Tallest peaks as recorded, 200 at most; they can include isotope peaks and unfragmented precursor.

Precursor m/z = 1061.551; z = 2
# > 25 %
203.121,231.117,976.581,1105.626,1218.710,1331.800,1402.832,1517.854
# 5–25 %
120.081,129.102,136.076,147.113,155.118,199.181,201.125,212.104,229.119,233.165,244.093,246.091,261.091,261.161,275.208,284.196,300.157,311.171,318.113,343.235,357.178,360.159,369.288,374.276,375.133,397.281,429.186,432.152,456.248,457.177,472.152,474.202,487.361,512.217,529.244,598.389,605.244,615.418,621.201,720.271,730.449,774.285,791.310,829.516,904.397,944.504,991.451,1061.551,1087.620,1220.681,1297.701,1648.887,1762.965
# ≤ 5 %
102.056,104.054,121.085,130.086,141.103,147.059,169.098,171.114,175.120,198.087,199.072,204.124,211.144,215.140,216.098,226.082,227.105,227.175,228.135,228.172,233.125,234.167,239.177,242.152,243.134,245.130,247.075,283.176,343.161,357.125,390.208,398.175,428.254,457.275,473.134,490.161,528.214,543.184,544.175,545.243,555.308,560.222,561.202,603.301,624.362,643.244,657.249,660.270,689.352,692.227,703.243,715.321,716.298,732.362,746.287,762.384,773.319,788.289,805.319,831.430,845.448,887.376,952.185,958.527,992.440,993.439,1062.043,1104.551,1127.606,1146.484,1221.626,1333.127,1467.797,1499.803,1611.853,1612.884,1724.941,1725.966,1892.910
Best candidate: VMENMDAIIEFVDQLVKK
Conf.: 0.99
Could also be: nothing close
Formula: C94H156N22O29S2
Calculated monoisotopic mass: 2121.0850 Da
Matched intensity: 67%
Bonds covered: 16 of 17
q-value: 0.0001
Protein: Cysteine--tRNA ligase (cysS, Q06752)
Neutral mass: 2121.087 Da
Peak identities:
147.113 → y1
275.208 → y2
374.276 → y3
487.361 → y4
615.418 → y5
730.449 → y6
829.516 → y7
976.581 → y8
1105.626 → y9
1218.710 → y10
1331.800 → y11
1402.832 → y12
1517.854 → y13
1648.887 → y14
231.117 → b2
360.159 → b3
474.202 → b4
605.244 → b5
720.271 → b6
791.310 → b7
904.397 → b8
129.102 → y1-H2O
130.086 → y1-NH3
598.389 → y5-NH3
1087.620 → y9-H2O
457.177 → b4-NH3
703.243 → b6-NH3
774.285 → b7-NH3
203.121 → a2
1061.551 → parent++
199.181 → int II-CO
215.140 → int IE-CO
216.098 → int EN-CO
226.082 → int EN-H2O
227.175 → int II
228.172 → int VK
242.152 → int QL
243.134 → int IE
244.093 → int EN
246.091 → int NM
247.075 → int MD
261.091 → int ME
300.157 → int DAI
318.113 → int MDA
343.161 → int VDQ
357.125 → int MEN-H2O
357.178 → int DQL
375.133 → int MEN
432.152 → int NMDA
456.248 → int VDQL
490.161 → int ENMD
102.056 → E immonium
104.054 → M immonium
120.081 → F immonium
121.085 → F immonium M+1
204.124 → a2 M+1
1062.043 → parent++ M+1

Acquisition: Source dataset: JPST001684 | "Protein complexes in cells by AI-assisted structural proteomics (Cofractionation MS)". Sampled organism(s): Bacillus subtilis subsp. subtilis str. 168. Experimental condition: strain: 168. The peptides result from digestion with trypsin. The mass spectrometer used for acquisition was Q Exactive.